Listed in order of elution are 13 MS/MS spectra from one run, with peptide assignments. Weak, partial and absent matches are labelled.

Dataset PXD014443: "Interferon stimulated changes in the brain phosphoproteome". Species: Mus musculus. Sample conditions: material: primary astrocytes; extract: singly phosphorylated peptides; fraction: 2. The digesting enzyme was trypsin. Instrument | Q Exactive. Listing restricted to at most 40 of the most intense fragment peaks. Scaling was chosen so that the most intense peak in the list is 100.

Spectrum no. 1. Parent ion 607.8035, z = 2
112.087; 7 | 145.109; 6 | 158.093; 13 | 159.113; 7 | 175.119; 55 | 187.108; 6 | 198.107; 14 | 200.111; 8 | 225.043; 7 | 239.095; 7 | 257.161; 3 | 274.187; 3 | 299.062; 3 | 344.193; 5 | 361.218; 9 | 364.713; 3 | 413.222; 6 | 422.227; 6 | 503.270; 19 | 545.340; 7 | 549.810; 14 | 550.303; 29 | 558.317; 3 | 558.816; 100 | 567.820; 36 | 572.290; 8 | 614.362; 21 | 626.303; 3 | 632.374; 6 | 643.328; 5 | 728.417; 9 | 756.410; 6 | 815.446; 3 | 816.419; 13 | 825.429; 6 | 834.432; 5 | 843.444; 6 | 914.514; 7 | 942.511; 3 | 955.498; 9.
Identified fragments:
175.119  y1
274.187  y2
361.218  y3
545.340  y5
503.270  b3
158.093  y1-NH3
257.161  y2-NH3
344.193  y3-NH3
614.362  y6-H3PO4
816.419  y8-H3PO4
572.290  b4-H3PO4
643.328  b5-H3PO4
756.410  b6-H3PO4
843.444  b7-H3PO4
422.227  b7-H3PO4++
942.511  b8-H3PO4
558.816  p-H3PO4++
159.113  internal SV-CO
187.108  internal SV
112.087  R-NH3 immonium
145.109  cleaved tag
Peptide call: [iTRAQ4plex]-RSDS[Phospho]AISVR [0.98]

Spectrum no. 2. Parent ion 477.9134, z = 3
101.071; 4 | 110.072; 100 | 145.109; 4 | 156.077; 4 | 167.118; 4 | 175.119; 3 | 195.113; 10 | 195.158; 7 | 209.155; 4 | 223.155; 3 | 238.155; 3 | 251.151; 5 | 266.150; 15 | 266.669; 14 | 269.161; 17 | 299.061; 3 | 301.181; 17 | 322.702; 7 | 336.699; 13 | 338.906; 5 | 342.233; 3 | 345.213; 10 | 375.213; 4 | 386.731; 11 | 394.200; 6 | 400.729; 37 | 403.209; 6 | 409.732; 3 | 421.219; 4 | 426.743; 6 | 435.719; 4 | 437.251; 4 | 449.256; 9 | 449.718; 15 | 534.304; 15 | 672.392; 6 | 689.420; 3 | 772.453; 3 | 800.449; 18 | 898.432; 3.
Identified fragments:
269.161  y2
437.251  y4
534.304  y5
209.155  b1++
266.669  b2++
898.432  b5
449.718  b5++
251.151  y2-H2O
301.181  b3-H3PO4++
672.392  b4-H3PO4
336.699  b4-H3PO4++
800.449  b5-H3PO4
400.729  b5-H3PO4++
449.256  b6-H3PO4++
167.118  internal PP-CO
195.113  internal PP
266.150  internal PPA
403.209  internal PPAH
101.071  Q immonium
110.072  H immonium
145.109  cleaved tag
Peptide call: [iTRAQ4plex]-K[iTRAQ4plex]DS[Phospho]AQPPAHL [0.99]

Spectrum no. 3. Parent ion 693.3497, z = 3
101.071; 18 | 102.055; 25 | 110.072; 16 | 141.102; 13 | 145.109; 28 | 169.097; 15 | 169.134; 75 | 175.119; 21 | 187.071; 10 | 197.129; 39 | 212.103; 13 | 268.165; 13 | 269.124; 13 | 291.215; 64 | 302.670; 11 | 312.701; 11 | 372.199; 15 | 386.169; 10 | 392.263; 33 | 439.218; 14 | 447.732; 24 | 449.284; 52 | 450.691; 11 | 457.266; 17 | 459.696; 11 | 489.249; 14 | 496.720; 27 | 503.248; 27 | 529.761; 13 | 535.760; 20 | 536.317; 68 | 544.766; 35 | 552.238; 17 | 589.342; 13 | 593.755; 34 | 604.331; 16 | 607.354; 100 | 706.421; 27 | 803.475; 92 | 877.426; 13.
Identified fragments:
291.215  y1
392.263  y2
449.284  y3
536.317  y4
607.354  y5
706.421  y6
803.475  y7
459.696  b6++
552.238  b8++
589.342  y5-H2O
457.266  b3-H3PO4
604.331  b4-H3PO4
302.670  b4-H3PO4++
386.169  b5-H2O++
450.691  b6-H2O++
877.426  b7-H3PO4
439.218  b7-H3PO4++
503.248  b8-H3PO4++
593.755  b9-H2O++
141.102  internal AP-CO
169.097  internal AP
169.134  internal PV-CO
187.071  internal EG
197.129  internal PV
268.165  internal APV
101.071  Q immonium
102.055  E immonium
145.109  cleaved tag
Peptide call: [iTRAQ4plex]-RSS[Phospho]FSEGQTAPVASGTK[iTRAQ4plex] [0.50] or [iTRAQ4plex]-RS[Phospho]SFSEGQTAPVASGTK[iTRAQ4plex] [0.40]
Same sequence; the site is what is uncertain.

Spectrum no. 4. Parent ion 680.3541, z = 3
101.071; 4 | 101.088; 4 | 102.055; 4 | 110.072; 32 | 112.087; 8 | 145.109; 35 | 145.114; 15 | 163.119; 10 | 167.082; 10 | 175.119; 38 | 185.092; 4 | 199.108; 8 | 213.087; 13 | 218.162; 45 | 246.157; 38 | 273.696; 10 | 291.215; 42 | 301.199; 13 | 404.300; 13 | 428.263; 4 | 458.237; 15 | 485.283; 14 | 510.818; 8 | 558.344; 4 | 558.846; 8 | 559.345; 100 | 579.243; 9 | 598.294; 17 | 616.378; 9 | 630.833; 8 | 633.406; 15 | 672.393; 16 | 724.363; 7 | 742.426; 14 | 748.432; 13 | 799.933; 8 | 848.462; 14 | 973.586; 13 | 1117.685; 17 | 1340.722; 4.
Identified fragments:
291.215  y1
404.300  y2
633.406  y4
748.432  y5
510.818  y6++
1117.685  y7
559.345  y7++
672.393  y9++
246.157  b1
458.237  b3
616.378  y4-NH3
742.426  y11-H3PO4++
799.933  y12-H3PO4++
848.462  y13-H3PO4++
598.294  b5-H3PO4
218.162  a1
185.092  internal PD-CO
213.087  internal PD
485.283  internal PK[iTRAQ4plex]D
101.071  Q immonium
102.055  E immonium
145.109  cleaved tag
Peptide call: [iTRAQ4plex]-TPDAS[Phospho]PEPK[iTRAQ4plex]DQTLK[iTRAQ4plex] [0.99]

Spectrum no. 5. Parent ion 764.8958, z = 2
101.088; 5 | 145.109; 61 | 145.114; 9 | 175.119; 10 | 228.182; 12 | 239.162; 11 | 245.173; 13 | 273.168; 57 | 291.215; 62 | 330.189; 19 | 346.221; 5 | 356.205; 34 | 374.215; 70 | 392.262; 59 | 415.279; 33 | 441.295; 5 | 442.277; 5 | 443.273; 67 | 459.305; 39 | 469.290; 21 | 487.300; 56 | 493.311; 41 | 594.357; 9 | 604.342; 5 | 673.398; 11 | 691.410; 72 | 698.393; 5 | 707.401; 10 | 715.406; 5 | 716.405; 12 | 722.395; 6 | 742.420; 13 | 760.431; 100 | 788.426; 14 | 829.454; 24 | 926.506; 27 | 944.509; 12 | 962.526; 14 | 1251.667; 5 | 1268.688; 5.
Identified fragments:
291.215  y1
392.262  y2
493.311  y3
594.357  y4
691.410  y5
273.168  b1
374.215  b2
487.300  b3
673.398  y5-H2O
760.431  y6-H3PO4
944.509  y8-H3PO4
356.205  b2-H2O
469.290  b3-H2O
245.173  a1
346.221  a2
459.305  a3
145.109  cleaved tag
Peptide call: [iTRAQ4plex]-QTLPSS[Phospho]PTTTK[iTRAQ4plex] [0.90] or [iTRAQ4plex]-QTLPS[Phospho]SPTTTK[iTRAQ4plex] [0.05]
Same sequence; the site is what is uncertain.

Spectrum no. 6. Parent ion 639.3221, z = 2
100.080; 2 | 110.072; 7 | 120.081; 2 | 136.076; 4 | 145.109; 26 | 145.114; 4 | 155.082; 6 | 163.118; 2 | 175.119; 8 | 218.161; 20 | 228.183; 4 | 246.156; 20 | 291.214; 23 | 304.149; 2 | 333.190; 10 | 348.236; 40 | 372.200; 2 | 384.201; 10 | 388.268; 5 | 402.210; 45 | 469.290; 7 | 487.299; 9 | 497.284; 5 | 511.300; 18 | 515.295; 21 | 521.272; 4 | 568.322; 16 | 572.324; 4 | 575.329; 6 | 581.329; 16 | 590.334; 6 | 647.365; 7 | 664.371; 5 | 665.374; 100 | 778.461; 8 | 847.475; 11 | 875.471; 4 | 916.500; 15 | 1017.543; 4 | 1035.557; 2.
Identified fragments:
291.214  y1
348.236  y2
511.300  y3
568.322  y4
665.374  y5
778.461  y6
246.156  b1
333.190  b2
847.475  y7-H3PO4
402.210  b3-H3PO4
515.295  b4-H3PO4
218.161  a1
590.334  p-H3PO4++
155.082  internal PG
136.076  Y immonium
145.109  cleaved tag
Peptide call: [iTRAQ4plex]-TSS[Phospho]LPGYGK[iTRAQ4plex] [0.95]

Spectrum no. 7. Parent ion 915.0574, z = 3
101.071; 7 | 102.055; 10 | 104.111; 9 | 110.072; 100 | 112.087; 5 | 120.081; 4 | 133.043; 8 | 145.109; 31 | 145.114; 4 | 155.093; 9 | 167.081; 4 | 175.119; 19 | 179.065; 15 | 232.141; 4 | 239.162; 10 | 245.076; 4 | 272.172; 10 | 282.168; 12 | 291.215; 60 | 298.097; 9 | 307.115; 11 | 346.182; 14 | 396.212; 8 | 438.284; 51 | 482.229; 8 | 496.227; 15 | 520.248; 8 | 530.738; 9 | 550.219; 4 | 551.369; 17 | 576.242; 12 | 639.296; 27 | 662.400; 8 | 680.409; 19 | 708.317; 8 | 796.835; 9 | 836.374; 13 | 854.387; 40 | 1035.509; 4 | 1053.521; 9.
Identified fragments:
291.215  y1
438.284  y2
551.369  y3
680.409  y4
1053.521  y7
282.168  b1
396.212  b2
639.296  b4
854.387  b6
496.227  b7++
576.242  b8++
662.400  y4-H2O
1035.509  y7-H2O
708.317  b5-H2O
836.374  b6-H2O
245.076  internal DE
298.097  internal HC[Carbamidomethyl]
101.071  Q immonium
102.055  E immonium
110.072  H immonium
120.081  F immonium
133.043  C(cam) immonium
145.109  cleaved tag
Peptide call: [iTRAQ4plex]-HNQDSQHC[Carbamidomethyl]SLS[Phospho]GDEEDELFK[iTRAQ4plex] [0.60] or [iTRAQ4plex]-HNQDSQHC[Carbamidomethyl]S[Phospho]LSGDEEDELFK[iTRAQ4plex] [0.40]
Same sequence; the site is what is uncertain.

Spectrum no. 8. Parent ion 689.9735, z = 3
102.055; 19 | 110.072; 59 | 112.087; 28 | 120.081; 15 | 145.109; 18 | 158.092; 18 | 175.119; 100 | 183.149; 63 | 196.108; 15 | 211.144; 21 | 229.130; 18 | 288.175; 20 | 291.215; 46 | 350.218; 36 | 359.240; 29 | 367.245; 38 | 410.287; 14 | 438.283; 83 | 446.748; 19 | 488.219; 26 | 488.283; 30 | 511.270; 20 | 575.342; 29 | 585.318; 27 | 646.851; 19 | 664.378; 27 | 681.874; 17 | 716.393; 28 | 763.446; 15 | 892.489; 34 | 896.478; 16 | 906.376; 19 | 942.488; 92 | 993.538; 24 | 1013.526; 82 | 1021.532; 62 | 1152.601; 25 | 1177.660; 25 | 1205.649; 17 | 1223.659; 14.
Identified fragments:
291.215  y1
438.283  y2
575.342  y3
288.175  y3++
896.478  y6
906.376  b8-H3PO4
102.055  E immonium
110.072  H immonium
120.081  F immonium
145.109  cleaved tag
Peptide call: [iTRAQ4plex]-TEC[Carbamidomethyl]GS[Phospho]TGSPASSFHFK[iTRAQ4plex] [0.35] or [iTRAQ4plex]-TEC[Carbamidomethyl]GSTGS[Phospho]PASSFHFK[iTRAQ4plex] [0.30] or [iTRAQ4plex]-T[Phospho]EC[Carbamidomethyl]GSTGSPASSFHFK[iTRAQ4plex] [0.15] or [iTRAQ4plex]-TEC[Carbamidomethyl]GST[Phospho]GSPASSFHFK[iTRAQ4plex] [0.10]
Same sequence; the site is what is uncertain.

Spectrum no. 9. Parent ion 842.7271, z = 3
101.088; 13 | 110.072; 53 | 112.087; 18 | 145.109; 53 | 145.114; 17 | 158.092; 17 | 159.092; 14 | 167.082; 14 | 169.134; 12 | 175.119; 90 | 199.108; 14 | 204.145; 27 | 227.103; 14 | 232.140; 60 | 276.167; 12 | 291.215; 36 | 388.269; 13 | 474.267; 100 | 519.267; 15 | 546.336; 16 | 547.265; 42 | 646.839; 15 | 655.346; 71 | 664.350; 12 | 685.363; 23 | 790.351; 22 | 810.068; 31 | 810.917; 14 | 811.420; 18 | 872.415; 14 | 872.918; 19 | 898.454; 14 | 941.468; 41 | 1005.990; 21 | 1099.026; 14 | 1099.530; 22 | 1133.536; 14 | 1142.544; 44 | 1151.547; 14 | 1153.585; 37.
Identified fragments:
175.119  y1
276.167  y2
474.267  y4
232.140  b1
547.265  b3
872.415  b14++
158.092  y1-NH3
685.363  y7-H3PO4
1153.585  y11-H3PO4
655.346  y12-H3PO4++
810.917  y15-H3PO4++
941.468  y18-H3PO4++
1005.990  y19-H3PO4++
1099.026  y20-H3PO4++
790.351  b6-H2O
204.145  a1
519.267  a3
810.068  p-H3PO4+++
199.108  internal PT
227.103  internal PE
112.087  R-NH3 immonium
159.092  W immonium
145.109  cleaved tag
811.420  y15-H3PO4++ iso1
872.918  b14++ iso1
1099.530  y20-H3PO4++ iso1
Peptide call: [iTRAQ4plex]-SWESSSPVDRPELEAAS[Phospho]PTTR [0.99]

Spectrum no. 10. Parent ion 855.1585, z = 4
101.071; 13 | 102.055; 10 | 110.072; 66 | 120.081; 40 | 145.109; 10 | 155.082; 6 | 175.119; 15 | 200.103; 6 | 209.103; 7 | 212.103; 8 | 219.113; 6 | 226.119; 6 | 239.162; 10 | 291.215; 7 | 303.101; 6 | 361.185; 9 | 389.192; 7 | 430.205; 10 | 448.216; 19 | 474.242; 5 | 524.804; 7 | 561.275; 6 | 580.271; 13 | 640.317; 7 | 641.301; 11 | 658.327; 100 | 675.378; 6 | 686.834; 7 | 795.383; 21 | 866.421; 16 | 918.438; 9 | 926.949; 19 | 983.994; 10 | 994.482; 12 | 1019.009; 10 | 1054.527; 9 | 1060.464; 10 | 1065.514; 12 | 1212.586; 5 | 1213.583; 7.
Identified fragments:
175.119  y1
474.242  y4
561.275  y5
658.327  y6
795.383  y7
866.421  y8
994.482  y9
1065.514  y10
1212.586  y11
361.185  b2
448.216  b3
1060.464  b9
686.834  b12++
640.317  y6-H2O
389.192  y7-H2O++
430.205  b3-H2O
641.301  b5-H2O
926.949  b18-H3PO4++
1019.009  b20-H3PO4++
1054.527  b21-H3PO4++
200.103  internal QA
209.103  internal AH
212.103  internal PN
219.113  internal AF
101.071  Q immonium
102.055  E immonium
110.072  H immonium
120.081  F immonium
145.109  cleaved tag
1213.583  y11 iso1
Peptide call: [iTRAQ4plex]-SESPNSQADVGRPLS[Phospho]GSGIAAFAQAHPSNGQR [0.50] or [iTRAQ4plex]-SESPNSQADVGRPLSGS[Phospho]GIAAFAQAHPSNGQR [0.40]
Same sequence; the site is what is uncertain.

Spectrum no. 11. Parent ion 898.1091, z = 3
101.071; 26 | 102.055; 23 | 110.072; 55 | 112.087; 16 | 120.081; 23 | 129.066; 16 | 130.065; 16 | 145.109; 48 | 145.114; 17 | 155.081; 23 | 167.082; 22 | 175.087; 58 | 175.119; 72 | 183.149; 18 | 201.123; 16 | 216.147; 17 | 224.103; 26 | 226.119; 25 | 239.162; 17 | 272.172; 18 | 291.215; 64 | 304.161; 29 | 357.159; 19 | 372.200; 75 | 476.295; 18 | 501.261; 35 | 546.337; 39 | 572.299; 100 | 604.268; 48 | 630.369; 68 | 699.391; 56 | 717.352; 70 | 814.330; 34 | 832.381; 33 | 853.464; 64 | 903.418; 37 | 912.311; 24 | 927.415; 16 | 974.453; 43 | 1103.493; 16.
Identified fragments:
291.215  y1
476.295  y3
630.369  y5
216.147  b1
501.261  b4
572.299  b5
699.391  y6-H3PO4
853.464  y8-H3PO4
927.415  b8-NH3
357.159  internal PGMA
101.071  Q immonium
102.055  E immonium
145.109  cleaved tag
Peptide call: [iTRAQ4plex]-APGMAPQM[Oxidation]EQQSLLVPGS[Phospho]PGGQK[iTRAQ4plex] [0.90]

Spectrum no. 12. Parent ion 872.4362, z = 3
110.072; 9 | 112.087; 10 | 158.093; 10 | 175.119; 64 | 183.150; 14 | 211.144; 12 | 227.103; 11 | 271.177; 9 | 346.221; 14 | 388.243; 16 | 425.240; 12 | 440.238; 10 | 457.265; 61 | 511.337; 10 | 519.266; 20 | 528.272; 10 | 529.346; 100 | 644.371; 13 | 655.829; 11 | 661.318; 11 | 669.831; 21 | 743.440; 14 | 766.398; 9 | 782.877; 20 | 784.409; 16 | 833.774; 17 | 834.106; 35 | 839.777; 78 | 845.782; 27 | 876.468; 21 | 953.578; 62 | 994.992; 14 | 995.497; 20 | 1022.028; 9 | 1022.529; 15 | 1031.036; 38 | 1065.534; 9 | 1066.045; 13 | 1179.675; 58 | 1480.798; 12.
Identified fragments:
175.119  y1
529.346  y4
644.371  y5
743.440  y6
953.578  y8
1179.675  y10
1480.798  y13
876.468  y15++
1031.036  y18++
388.243  b2
158.093  y1-NH3
271.177  y2-NH3
511.337  y4-H2O
1022.028  y18-H2O++
1022.529  y18-NH3++
457.265  b3-H3PO4
766.398  b6-H3PO4
519.266  b8-H3PO4++
669.831  b11-H3PO4++
782.877  b13-H3PO4++
994.992  b17-H3PO4++
839.777  p-H3PO4+++
183.150  internal PL-CO
211.144  internal PL
227.103  internal EP
425.240  internal PLVD
112.087  R-NH3 immonium
995.497  b17-H3PO4++ iso1
Peptide call: [iTRAQ4plex]-SRS[Phospho]PPDRDATEPEPLVDQLIR [0.98]

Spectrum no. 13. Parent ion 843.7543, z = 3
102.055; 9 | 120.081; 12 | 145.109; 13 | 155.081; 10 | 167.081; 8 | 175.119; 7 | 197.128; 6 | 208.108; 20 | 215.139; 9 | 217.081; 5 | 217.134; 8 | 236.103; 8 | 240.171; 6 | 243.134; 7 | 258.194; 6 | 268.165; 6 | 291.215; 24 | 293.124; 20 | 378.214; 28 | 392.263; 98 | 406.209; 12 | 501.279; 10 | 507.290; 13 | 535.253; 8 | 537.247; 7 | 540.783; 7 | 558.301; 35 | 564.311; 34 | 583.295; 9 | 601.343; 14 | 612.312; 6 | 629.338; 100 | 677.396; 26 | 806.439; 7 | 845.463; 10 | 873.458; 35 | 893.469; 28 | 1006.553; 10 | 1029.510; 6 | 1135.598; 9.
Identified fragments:
291.215  y1
392.263  y2
507.290  y3
564.311  y4
677.396  y5
806.439  y6
893.469  y7
1006.553  y8
1135.598  y9
258.194  b1
501.279  b3
558.301  b4
629.338  b5
873.458  b7
612.312  b5-NH3
1029.510  b9-H3PO4
601.343  a5
845.463  a7
155.081  internal PG
215.139  internal IE-CO
217.081  internal SE
243.134  internal IE
268.165  internal PGI
102.055  E immonium
120.081  F immonium
145.109  cleaved tag
Peptide call: [iTRAQ4plex]-LENGAPFSS[Phospho]PGIELSELGDTK[iTRAQ4plex] [0.85] or [iTRAQ4plex]-LENGAPFS[Phospho]SPGIELSELGDTK[iTRAQ4plex] [0.15]
Same sequence; the site is what is uncertain.